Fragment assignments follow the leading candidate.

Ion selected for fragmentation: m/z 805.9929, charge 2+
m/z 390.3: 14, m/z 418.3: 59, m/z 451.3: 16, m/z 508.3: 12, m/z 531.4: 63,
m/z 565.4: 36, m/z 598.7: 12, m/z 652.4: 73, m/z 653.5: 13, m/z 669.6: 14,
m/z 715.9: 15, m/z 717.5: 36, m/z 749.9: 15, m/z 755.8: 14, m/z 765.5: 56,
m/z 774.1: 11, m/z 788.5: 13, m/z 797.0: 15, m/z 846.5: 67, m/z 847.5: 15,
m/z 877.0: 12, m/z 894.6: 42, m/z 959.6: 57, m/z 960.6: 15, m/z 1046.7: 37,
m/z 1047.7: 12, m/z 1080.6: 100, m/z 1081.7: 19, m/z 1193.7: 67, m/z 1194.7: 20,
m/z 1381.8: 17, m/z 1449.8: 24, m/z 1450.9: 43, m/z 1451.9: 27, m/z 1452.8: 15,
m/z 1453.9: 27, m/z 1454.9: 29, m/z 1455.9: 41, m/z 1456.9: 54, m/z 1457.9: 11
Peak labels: 390.3: a1, 418.3: b1, 451.3: y1, 508.3: y2, 531.4: b2, 565.4: y3, 652.4: y4, 653.5: y4 isotope, 717.5: b3, 765.5: y5, 797.0: p-H2O++, 846.5: b4, 847.5: b4 isotope, 894.6: y6, 959.6: b5, 960.6: b5 isotope, 1046.7: b6, 1047.7: b6 isotope, 1080.6: y7, 1081.7: y7 isotope, 1193.7: y8, 1194.7: y8 isotope
Candidate sequences: {"(tmtpro)-LIWEISGGK(tmtpro)": 0.99}
Mods: a TMTpro tag on the N-terminus and a TMTpro tag on K9 | Chemical formula: C63[13C]14H125N13[15N]4O19 | Monoisotopic mass: 1609.9689 Da | Precursor error: +1.5 ppm | Explained intensity: 68% | Bonds covered: 8 of 8 | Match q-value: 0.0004 | Protein: Zinc finger CCCH domain-containing protein 11A (ZC3H11A, O75152) | Protein positions: 776-784 | Order taken from the database: none

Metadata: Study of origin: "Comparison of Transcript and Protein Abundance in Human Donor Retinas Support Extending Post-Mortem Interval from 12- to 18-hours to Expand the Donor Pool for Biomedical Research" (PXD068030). The material is from Homo sapiens. Sample conditions: material: retina (macular punch inferior to fovea); mixed in multiplex: post-mortem interval 12 h and 18 h, 7 donors; fraction: high pH fraction 34% acetonitrile. The protease here was trypsin. Which instrument and fragmentation? Orbitrap Eclipse and CID. Expect fragment mass errors of up to 0.5 m/z.